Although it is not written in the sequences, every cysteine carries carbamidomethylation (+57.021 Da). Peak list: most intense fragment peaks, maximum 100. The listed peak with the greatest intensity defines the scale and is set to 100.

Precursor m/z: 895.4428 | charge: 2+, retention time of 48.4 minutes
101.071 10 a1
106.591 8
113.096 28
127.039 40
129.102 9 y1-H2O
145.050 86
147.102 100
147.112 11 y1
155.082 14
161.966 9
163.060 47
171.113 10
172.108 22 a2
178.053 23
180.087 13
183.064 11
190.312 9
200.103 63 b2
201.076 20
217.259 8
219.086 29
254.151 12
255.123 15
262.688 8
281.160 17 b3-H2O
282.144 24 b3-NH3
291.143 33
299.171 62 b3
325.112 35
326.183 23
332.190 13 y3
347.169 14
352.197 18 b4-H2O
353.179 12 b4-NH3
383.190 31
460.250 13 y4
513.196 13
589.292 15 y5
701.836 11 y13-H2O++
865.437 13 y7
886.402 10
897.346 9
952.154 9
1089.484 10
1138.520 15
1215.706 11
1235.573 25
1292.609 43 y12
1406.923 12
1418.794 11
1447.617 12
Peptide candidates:
- QAVAQGPGSEYLEQGQK - 0.99
Modified residues: none
Error: +3.8 ppm
Explained intensity: 32%
Bonds covered: 8 of 16
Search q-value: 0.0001
Source protein: Uncharacterized protein (CHLRE_04g225200v5, A0A2K3DUK2)
Position in protein: 864-880
Residues the ladder does not order: Q1-A2, A4-Q5, G6-E10, Y11-L12, G15-Q16

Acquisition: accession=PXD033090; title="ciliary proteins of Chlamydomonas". Species sampled: Chlamydomonas reinhardtii. The sample: strain: 21gr (CC-1690, mt+); genotype: wild type; material: cilia. The peptides come from proteins digested with trypsin. MS/MS on Q Exactive HF, fragmentation by HCD.